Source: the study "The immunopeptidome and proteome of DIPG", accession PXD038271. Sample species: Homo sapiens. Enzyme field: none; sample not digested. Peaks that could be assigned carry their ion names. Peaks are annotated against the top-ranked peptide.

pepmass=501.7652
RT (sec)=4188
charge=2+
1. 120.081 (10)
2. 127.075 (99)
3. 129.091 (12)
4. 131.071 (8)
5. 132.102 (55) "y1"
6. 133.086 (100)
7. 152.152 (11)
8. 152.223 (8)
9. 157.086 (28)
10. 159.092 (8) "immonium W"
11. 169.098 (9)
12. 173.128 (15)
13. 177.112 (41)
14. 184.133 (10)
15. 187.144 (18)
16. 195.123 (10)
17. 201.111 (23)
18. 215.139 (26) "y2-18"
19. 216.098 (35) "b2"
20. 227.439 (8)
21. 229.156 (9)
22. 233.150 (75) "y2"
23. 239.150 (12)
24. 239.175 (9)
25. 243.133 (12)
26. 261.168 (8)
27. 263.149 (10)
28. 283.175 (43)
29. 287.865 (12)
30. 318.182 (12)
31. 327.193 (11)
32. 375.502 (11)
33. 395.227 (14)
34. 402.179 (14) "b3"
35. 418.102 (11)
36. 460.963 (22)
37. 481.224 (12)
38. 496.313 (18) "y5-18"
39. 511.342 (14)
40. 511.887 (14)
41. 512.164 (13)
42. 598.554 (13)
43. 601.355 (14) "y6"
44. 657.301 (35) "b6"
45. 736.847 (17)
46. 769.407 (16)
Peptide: SQWSPALTI
Match confidence: 0.99
Lower-ranked matches: none close
Mods: none
Monoisotopic mass: 1001.5182 Da
Share of listed intensity explained: 28%
Bond coverage: 5 of 8
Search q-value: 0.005
Observed mass: 1001.516 Da